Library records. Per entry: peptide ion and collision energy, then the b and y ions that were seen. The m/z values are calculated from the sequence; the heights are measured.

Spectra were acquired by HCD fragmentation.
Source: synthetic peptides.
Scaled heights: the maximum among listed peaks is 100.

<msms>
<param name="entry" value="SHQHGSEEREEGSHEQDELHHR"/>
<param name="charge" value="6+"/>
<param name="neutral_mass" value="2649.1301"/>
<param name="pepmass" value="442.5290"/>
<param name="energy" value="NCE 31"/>
<mz_values>156.593 175.119 225.098 225.122 245.611 281.664 312.178 346.185 350.157 353.157 382.160 400.855 403.699 448.873 449.237 455.192 467.728 490.216 491.887 529.889 532.249 562.321 600.779 629.949 682.285 806.390</mz_values>
<intensity_values>14 63 11 43 4 30 100 11 4 5 6 8 17 8 50 5 6 6 10 6 14 13 6 6 8 12</intensity_values>
<assignment>"y2++" "y1" "b2" "y3++" "b4++" "y4++" "y2" "y5++" "b9+++" "b3" "b7++" "y9+++" "y6++" "y11+++" "y3" "b12+++" "y7++" "b4" "y12+++" "b14+++" "y8++" "y4" "y9++" "y15+++" "b12++" "y6"</assignment>
</msms>

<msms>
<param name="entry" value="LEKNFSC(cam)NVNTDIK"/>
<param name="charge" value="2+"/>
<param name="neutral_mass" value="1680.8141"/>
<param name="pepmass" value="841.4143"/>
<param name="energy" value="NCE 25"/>
<mz_values>147.113 243.134 260.197 371.229 375.224 476.271 485.272 590.314 632.340 689.383 711.820 719.372 720.351 768.362 784.872 803.426 879.403 963.456 993.446 1050.488 1092.514 1197.557 1206.557 1307.605 1311.600 1422.632 1439.695 1535.716</mz_values>
<intensity_values>12 8 47 8 8 8 19 19 17 7 15 6 100 4 18 8 4 15 3 37 8 23 4 2 39 33 5 7</intensity_values>
<assignment>"y1" "b2" "y2" "b3" "y3" "y4" "b4" "y5" "b5" "y6" "b12++" "b6" "y12++" "b13++" "y13++" "y7" "b7" "y8" "b8" "y9" "b9" "y10" "b10" "b11" "y11" "b12" "y12" "b13"</assignment>
</msms>

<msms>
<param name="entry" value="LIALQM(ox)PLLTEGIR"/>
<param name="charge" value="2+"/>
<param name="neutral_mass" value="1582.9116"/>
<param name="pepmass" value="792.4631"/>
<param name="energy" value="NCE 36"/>
<mz_values>175.119 227.175 298.213 345.224 411.297 449.771 474.267 523.289 539.355 575.315 688.399 801.483 896.527 898.536 1045.571 1173.630 1286.714 1357.751</mz_values>
<intensity_values>9 41 35 13 2 4 4 1 1 14 11 4 1 100 11 5 1 1</intensity_values>
<assignment>"y1" "b2" "b3" "y3" "b4" "y8++" "y4" "y9++" "b5" "y5" "y6" "y7" "b8" "y8" "y9" "y10" "y11" "y12"</assignment>
</msms>

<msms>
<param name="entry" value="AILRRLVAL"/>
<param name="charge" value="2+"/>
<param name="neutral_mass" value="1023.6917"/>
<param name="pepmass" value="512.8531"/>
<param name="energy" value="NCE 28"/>
<mz_values>132.102 185.128 203.139 305.711 362.253 411.787 420.793 447.306 454.314 571.393</mz_values>
<intensity_values>48 48 100 26 19 39 18 60 10 20</intensity_values>
<assignment>"y1" "b2" "y2" "b5++" "b6++" "b7++" "y7++" "b8++" "b4" "y5"</assignment>
</msms>

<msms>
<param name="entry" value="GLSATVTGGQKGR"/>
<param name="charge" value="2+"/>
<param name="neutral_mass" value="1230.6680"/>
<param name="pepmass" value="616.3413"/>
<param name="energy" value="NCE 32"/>
<mz_values>171.113 175.119 232.140 258.145 301.672 329.182 352.196 360.235 401.730 430.230 452.254 487.773 529.298 531.289 545.315 587.831 602.337 630.346 687.367 703.385 802.453 903.501 974.538 1057.564 1061.570</mz_values>
<intensity_values>12 3 5 14 1 3 7 4 7 8 16 15 3 38 9 3 48 1 1 100 47 45 13 1 17</intensity_values>
<assignment>"b2" "y1" "y2" "b3" "y6++" "b4" "y7++" "y3" "y8++" "b5" "y9++" "y10++" "b6" "y11++" "y5" "y12++" "y6" "b7" "b8" "y7" "y8" "y9" "y10" "b12" "y11"</assignment>
</msms>

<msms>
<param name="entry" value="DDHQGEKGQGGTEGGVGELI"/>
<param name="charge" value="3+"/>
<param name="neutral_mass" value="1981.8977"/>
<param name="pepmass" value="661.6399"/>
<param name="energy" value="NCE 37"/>
<mz_values>132.102 245.186 368.120 496.179 498.212 553.200 555.234 605.758 670.279 682.243 698.790 727.301 776.835 805.346 810.338 867.359 869.867 995.418 1052.439 1109.461 1210.508</mz_values>
<intensity_values>79 100 55 52 4 20 5 6 14 49 16 83 16 24 14 11 17 11 9 6 8</intensity_values>
<assignment>"y1" "y2" "b3" "b4" "b9++" "b5" "b11++" "b12++" "b13++" "b6" "b14++" "b15++" "b16++" "b17++" "b7" "b8" "b18++" "b9" "b10" "b11" "b12"</assignment>
</msms>

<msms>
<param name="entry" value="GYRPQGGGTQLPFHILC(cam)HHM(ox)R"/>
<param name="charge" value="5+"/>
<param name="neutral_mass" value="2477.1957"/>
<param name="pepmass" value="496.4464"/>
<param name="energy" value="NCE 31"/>
<mz_values>175.119 189.100 221.092 230.110 298.640 301.656 322.154 330.167 358.677 373.848 377.193 378.655 435.197 455.222 459.213 474.246 491.739 492.917 560.269 588.292 596.272 602.305 607.300 633.803 682.329 716.347 738.871 756.303 869.387 982.471</mz_values>
<intensity_values>12 3 3 16 2 2 9 9 4 7 43 2 4 28 14 3 14 10 31 4 10 19 4 16 100 3 23 11 17 8</intensity_values>
<assignment>"y1" "b3++" "b2" "y3++" "y4++" "b5++" "y2" "b6++" "b7++" "y8+++" "b3" "y5++" "y6++" "y10+++" "y3" "b4" "y7++" "y11+++" "y8++" "y14+++" "y4" "b5" "y15+++" "y9++" "y10++" "b7" "y11++" "y5" "y6" "y7"</assignment>
</msms>

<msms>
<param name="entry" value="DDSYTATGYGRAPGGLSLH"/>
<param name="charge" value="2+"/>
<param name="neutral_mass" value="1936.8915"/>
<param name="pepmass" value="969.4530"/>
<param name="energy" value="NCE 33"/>
<mz_values>156.077 231.061 269.161 318.093 356.193 469.277 481.157 482.770 526.298 582.204 583.320 592.812 643.336 653.241 678.855 680.373 729.378 751.410 754.289 810.910 854.426 907.511 911.940 964.532 1127.596 1184.617 1187.496 1258.533 1285.665 1356.702 1457.750</mz_values>
<intensity_values>100 10 14 17 12 1 2 1 3 4 1 2 4 2 5 11 6 3 1 3 10 2 3 9 4 14 4 4 12 7 4</intensity_values>
<assignment>"y1" "b2" "y2" "b3" "y3" "y4" "b4" "y10++" "y5" "b5" "y6" "y12++" "y13++" "b6" "y14++" "y7" "y15++" "y8" "b7" "y16++" "y17++" "y9" "y18++" "y10" "y11" "y12" "b11" "b12" "y13" "y14" "y15"</assignment>
</msms>